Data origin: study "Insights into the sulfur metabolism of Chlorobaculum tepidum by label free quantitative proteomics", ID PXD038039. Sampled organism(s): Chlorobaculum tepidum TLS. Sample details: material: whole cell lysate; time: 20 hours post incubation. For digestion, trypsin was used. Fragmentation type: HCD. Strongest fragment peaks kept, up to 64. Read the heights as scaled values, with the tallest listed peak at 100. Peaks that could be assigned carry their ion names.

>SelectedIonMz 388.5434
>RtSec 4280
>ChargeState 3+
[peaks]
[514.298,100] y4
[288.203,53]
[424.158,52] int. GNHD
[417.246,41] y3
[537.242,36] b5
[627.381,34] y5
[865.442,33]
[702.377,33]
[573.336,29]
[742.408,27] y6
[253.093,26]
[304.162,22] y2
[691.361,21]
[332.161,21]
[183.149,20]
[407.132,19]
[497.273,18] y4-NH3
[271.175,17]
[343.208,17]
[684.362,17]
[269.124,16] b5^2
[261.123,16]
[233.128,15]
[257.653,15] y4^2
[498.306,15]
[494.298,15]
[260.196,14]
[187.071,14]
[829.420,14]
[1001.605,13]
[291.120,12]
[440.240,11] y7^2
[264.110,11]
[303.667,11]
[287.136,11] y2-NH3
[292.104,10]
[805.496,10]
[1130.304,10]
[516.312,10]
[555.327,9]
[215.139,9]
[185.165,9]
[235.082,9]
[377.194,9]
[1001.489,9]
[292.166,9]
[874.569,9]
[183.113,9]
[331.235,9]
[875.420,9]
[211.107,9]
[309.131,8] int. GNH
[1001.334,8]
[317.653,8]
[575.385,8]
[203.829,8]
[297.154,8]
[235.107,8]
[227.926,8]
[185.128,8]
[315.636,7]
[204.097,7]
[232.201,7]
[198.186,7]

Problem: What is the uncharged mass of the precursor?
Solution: The value is 1162.608 Da, the product of (m/z − 1.00728) and 3.

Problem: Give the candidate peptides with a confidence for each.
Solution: IGNHDIPLER, 99%
Apparently also in the isolation window: GIKYEGEVIR/3 at m/z 388.55, with 288.203 = y2, 516.312 = y4, 573.336 = y5, 702.377 = y6, 865.442 = y7